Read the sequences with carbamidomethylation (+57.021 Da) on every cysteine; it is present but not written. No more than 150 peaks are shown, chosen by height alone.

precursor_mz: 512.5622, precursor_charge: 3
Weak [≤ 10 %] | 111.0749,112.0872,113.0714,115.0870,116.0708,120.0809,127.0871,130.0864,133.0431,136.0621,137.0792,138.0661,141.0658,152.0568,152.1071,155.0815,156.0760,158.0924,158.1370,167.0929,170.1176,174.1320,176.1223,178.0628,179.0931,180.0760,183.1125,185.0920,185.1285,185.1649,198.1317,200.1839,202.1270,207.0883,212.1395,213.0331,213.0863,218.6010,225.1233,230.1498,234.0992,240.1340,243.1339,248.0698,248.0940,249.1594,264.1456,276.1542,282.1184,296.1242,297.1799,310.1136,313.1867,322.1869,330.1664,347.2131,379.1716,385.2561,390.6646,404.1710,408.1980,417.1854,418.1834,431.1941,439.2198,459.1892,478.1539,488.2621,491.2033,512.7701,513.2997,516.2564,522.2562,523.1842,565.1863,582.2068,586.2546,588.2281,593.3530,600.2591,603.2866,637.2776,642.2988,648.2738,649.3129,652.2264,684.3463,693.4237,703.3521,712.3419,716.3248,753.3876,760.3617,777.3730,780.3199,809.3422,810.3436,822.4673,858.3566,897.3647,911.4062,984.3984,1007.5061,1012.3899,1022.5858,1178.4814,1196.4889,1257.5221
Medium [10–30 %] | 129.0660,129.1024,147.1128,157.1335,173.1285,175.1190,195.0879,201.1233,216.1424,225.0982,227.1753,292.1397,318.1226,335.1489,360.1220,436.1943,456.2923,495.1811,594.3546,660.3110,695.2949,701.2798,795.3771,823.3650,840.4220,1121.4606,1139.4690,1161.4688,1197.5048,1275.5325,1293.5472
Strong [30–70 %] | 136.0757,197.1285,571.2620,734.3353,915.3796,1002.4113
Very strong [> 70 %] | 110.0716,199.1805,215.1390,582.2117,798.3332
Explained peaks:
175.1190	y1 +R
335.1489	y2 +C
495.1811	y3 +C
248.0940	y3^2
582.2117	y4 +S
695.2949	y5 +L
858.3566	y6 +Y
915.3796	y7 +G
1002.4113	y8 +S
1139.4690	y9 +H
1196.4889	y10 +G
1293.5472	y11 +P
243.1339	b2 +EL
158.0924	y1-NH3
318.1226	y2-NH3
478.1539	y3-NH3
565.1863	y4-NH3
897.3647	y7-H2O
984.3984	y8-H2O
1121.4606	y9-H2O
1178.4814	y10-H2O
1275.5325	y11-H2O
225.1233	b2-H2O
516.2564	b5-H2O
603.2866	b6-H2O
660.3110	b7-H2O
823.3650	b8-H2O
215.1390	a2
127.0871	internal PG-CO
155.0815	internal PG
167.0929	internal GH-CO
173.1285	internal LS-CO
183.1125	internal LS-H2O
195.0879	internal GH
201.1233	internal LS
207.0883	internal HS-H2O
225.0982	internal HS
248.0698	internal SC
282.1184	internal GHS
292.1397	internal PGH
379.1716	internal PGHS
436.1943	internal PGHSG
110.0716	H immonium
112.0872	R-NH3 immonium
133.0431	C(cam) immonium
136.0757	Y immonium
111.0749	H immonium M+1
137.0792	Y immonium M+1
174.1320	internal LS-CO M+1
176.1223	y1 M+1
202.1270	internal LS M+1
216.1424	a2 M+1
Matches:
  ELPGHSGYLSCCR	0.99
Theoretical neutral mass: 1534.6657 Da
Precursor neutral mass: 1534.665 Da
Order not shown by the fragments: E1-L2

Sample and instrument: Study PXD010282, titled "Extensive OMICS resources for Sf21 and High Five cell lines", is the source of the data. The study's record names Spodoptera frugiperda and Trichoplusia ni. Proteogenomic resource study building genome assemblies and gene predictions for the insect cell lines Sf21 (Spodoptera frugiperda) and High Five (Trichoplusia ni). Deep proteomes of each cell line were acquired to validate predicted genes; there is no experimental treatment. enzyme=trypsin. Processing: isotope clusters collapsed and converted to charge 1; other peaks left as measured.